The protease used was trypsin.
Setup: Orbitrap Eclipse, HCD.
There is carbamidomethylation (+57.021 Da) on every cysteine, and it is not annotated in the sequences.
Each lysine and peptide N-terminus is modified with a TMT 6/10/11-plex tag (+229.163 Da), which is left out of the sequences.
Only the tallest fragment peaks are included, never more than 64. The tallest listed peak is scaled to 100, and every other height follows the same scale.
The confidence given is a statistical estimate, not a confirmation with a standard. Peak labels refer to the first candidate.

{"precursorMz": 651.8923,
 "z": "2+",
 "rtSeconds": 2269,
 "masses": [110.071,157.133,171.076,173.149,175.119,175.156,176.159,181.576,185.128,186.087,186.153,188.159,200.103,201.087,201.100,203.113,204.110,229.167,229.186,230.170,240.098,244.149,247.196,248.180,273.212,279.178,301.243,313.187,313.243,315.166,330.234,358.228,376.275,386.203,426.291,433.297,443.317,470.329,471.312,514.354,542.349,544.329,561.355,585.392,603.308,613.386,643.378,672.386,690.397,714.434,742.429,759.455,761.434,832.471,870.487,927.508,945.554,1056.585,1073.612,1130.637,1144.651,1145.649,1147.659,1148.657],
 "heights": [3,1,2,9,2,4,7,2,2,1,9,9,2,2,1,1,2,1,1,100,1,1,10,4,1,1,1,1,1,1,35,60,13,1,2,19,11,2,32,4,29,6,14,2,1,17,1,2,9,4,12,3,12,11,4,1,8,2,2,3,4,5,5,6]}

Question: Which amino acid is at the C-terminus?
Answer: Lysine, written K.

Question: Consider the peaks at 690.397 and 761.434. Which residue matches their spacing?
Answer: The gap comes to 71.037. The residue that fits is alanine (A), residue mass 71.037.

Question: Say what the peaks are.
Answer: 376.28 y1+, 433.30 y2+, 561.36 y3+, 690.40 y4+, 761.43 y5+, 832.47 y6+, 945.55 y7+, 358.23 b1+, 471.31 b2+, 542.35 b3+, 613.39 b4+, 742.43 b5+, 870.49 b6+, 927.51 b7+, 544.33 y3-NH3+, 672.39 y4-H2O+, 330.23 a1+, 443.32 a2+, 514.35 a3+, 585.39 a4+, 714.43 a5+, 643.38 p-NH3++, 157.13 int LA-CO, 185.13 int LA, 186.09 int QG, 201.09 int AE, 230.17 intact tag

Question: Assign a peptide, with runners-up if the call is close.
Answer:
1. QLAAEQGK [99%]

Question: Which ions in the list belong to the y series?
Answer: y1, y2, y3, y4, y5, y6 and y7.

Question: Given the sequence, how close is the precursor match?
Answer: The calculated m/z comes out at 651.8927, for an error of -0.7 ppm.

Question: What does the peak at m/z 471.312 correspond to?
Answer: Identity of m/z 471.312: b2+ - the first 2 residues (QL), charge 1+.